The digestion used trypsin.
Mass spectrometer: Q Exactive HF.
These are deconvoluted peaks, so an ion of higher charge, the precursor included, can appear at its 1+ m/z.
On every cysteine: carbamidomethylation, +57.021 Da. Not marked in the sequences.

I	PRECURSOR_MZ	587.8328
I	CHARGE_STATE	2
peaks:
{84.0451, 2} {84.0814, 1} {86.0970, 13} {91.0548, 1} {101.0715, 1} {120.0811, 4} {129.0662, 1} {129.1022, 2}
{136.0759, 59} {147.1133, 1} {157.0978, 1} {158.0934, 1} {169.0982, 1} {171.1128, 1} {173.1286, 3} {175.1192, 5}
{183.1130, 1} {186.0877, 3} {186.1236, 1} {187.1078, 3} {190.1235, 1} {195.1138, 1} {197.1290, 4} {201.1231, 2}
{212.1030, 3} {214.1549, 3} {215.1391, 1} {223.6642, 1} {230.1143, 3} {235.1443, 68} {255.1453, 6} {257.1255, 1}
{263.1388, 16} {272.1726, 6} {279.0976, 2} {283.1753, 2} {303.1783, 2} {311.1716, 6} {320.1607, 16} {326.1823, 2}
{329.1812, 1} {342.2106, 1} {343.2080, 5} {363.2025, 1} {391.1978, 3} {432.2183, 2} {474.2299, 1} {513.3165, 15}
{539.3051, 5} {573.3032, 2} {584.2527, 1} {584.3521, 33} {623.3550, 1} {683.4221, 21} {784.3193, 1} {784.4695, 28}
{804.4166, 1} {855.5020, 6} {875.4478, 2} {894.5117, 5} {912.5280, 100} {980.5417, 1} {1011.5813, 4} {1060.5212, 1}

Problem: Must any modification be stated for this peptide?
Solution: No, none to report.

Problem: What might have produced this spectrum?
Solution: YVGATVAGLAPR (0.99)

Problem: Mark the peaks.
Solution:
L/I immonium: 86.10
int. GA-CO: 101.07
int. GA: 129.07
int. VG-CO: 129.10
Y immonium: 136.08
int. VG: 157.10
y1-NH3: 158.09
int. AP: 169.10
int. VA: 171.11
int. TV-CO: 173.13
y1: 175.12
int. TV-H2O: 183.11
int. TV: 201.12
int. GAT-H2O: 212.10
int. GAT: 230.11
a2: 235.14
y2-NH3: 255.15
b2: 263.14
y2: 272.17
b3: 320.16
y3-NH3: 326.18
int. VGAT: 329.18
y7(2+): 342.21
y3: 343.21
a4: 363.20
b4: 391.20
b5-H2O: 474.23
y5: 513.32
b6-H2O: 573.30
y6: 584.35
y7: 683.42
y8: 784.47
y9: 855.50
y10-H2O: 894.51
y10: 912.53

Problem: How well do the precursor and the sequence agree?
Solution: Calculation gives m/z 587.8326, hence an error of +0.4 ppm.

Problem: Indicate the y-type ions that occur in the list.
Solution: y1, y2, y3, y5, y6, y7, y8, y9 and y10.